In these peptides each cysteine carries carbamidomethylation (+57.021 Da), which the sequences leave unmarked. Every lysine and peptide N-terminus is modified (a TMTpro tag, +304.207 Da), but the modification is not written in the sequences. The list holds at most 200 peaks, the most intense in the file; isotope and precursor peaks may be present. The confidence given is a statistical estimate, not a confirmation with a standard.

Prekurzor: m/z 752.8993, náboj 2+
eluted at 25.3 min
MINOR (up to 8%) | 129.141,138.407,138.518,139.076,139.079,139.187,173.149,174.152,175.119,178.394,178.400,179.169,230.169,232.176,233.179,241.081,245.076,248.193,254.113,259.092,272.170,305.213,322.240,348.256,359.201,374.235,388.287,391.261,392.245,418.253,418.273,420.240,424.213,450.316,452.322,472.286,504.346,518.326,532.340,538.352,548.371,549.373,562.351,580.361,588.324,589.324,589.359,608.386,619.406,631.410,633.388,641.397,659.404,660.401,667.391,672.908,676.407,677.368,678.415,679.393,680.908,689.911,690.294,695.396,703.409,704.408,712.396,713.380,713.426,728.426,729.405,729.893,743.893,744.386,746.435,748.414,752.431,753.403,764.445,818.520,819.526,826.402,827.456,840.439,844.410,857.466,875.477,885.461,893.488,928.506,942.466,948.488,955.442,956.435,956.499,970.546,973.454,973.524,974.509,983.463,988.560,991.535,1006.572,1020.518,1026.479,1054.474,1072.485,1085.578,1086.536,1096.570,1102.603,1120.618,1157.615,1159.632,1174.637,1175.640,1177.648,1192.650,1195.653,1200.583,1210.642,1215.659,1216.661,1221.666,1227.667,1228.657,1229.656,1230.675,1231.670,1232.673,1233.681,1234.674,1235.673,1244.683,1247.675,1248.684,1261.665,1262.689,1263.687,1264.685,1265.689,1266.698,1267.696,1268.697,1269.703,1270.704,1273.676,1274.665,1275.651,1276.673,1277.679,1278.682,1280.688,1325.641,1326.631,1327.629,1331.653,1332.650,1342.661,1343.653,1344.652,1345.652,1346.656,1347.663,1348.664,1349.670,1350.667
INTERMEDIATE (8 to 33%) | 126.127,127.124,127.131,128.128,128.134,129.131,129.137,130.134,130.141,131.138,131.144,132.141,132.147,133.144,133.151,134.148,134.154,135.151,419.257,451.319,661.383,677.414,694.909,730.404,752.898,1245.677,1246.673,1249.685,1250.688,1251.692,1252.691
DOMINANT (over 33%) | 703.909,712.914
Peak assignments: 451.319: y1+ +K, 580.361: y2+ +E, 677.414: y3+ +P, 844.410: y4+ +S(ph), 973.454: y5+ +E, 1086.536: y6+ +L, 419.257: b1+ +N, 532.340: b2+ +L, 661.383: b3+ +E, 1054.474: b6+ +S(ph)PE, 562.351: y2-H2O+, 659.404: y3-H2O+, 746.435: y4-H3PO4+, 826.402: y4-H2O+, 875.477: y5-H3PO4+, 955.442: y5-H2O+, 956.435: y5-NH3+, 988.560: y6-H3PO4+, 730.404: b4-H3PO4+, 827.456: b5-H3PO4+, 956.499: b6-H3PO4+, 391.261: a1+, 504.346: a2+, 633.388: a3+, 1026.479: a6+, 703.909: prec-H3PO4++, 743.893: prec-H2O++, 752.898: prec++, 305.213: whole tag, 126.127: reporter, 127.124: reporter, 127.131: reporter, 128.128: reporter, 128.134: reporter, 129.131: reporter, 129.137: reporter, 129.141: reporter, 130.134: reporter, 130.141: reporter, 131.138: reporter, 131.144: reporter, 132.141: reporter, 132.147: reporter, 133.144: reporter, 133.151: reporter, 134.148: reporter, 134.154: reporter, 135.151: reporter, 452.322: y1+ iso1, 660.401: y3-H2O+ iso1, 678.415: y3+ iso1, 704.408: prec-H3PO4++ iso1, 753.403: prec++ iso1
Candidates, best first:
1. NLES(ph)PEK [0.99]
Precursor mass error: +0.6 ppm; Intensity explained: 62%; Protein match: Rab proteins geranylgeranyltransferase component A 2 (CHML, P26374)

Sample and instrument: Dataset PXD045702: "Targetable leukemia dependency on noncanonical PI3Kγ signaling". The sample was taken from Homo sapiens. Experimental condition: extract: phosphopeptide enrichment (Fe-NTA). The digesting enzyme was trypsin. Fragmentation by HCD; spectra measured on Orbitrap Fusion Lumos.